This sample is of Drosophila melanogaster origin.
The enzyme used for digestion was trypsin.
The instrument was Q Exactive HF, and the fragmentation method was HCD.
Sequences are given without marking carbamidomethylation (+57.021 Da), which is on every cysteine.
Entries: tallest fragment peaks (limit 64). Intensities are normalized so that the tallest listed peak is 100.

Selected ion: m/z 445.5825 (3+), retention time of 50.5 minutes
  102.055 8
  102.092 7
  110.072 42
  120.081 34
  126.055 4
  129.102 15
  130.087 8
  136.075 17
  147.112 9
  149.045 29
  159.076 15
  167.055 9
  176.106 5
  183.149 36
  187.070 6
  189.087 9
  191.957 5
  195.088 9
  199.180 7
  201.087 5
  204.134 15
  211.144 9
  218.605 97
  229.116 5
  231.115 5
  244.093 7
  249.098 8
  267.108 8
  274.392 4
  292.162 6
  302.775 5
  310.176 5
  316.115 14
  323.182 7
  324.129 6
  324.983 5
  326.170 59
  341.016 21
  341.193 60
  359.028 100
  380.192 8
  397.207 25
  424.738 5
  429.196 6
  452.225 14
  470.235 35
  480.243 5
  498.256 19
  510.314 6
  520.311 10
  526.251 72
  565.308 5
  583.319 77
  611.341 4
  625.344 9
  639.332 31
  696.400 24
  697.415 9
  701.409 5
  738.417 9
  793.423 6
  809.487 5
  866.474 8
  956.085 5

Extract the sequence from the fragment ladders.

The precursor m/z of 445.5825 at charge 3+ translates to a neutral mass of 1333.726 Da.

y series, C-terminal residue first, counted from water plus a proton (19.018):
y1 147.112: +128.094 = K
y2 204.134: +57.022 = G
y3 341.193: +137.059 = H
y4 470.235: +129.042 = E
y5 583.319: +113.084 = L/I
y6 696.400: +113.081 = L/I
y7 809.487: +113.087 = L/I
Final y -> MH+: 525.25 = residues not identified by this step

Start at 1.007 (a proton) and follow the b series from the N-terminus:
b2 211.144: +210.137 = a gap, perhaps L/I + P
b3 326.170: +115.026 = D
b4 397.207: +71.037 = A
b5 526.251: +129.044 = E
b6 639.332: +113.081 = L/I

Together the steps give <210.137>DAELLLEHGK, with each open stretch written as its mass. L stands for leucine or isoleucine, which have the same mass.

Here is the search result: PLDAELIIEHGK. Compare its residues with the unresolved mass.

210.137: PL, 210.137 by calculation
The whole peptide comes to 1333.724 Da, against 1333.726 measured.

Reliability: 0.99
Ion assignments: 102.06 is imm E, 110.07 is imm H, 129.10 is y1-18, 130.09 is y1-17, 147.11 is y1, 159.08 is internal DA-28, 183.15 is a2, 187.07 is internal DA, 195.09 is internal HG, 201.09 is internal AE, 204.13 is y2, 211.14 is b2, 229.12 is internal LD, 249.10 is internal EH-18, 267.11 is internal EH, 292.16 is y5(2+), 316.12 is internal DAE, 323.18 is y3-18, 324.13 is internal EHG, 326.17 is b3, 341.19 is y3, 380.19 is internal IEH, 397.21 is b4, 429.20 is internal LDAE, 452.23 is y4-18, 470.24 is y4, 498.26 is a5, 526.25 is b5, 565.31 is y5-18, 583.32 is y5, 611.34 is a6, 639.33 is b6, 696.40 is y6, 809.49 is y7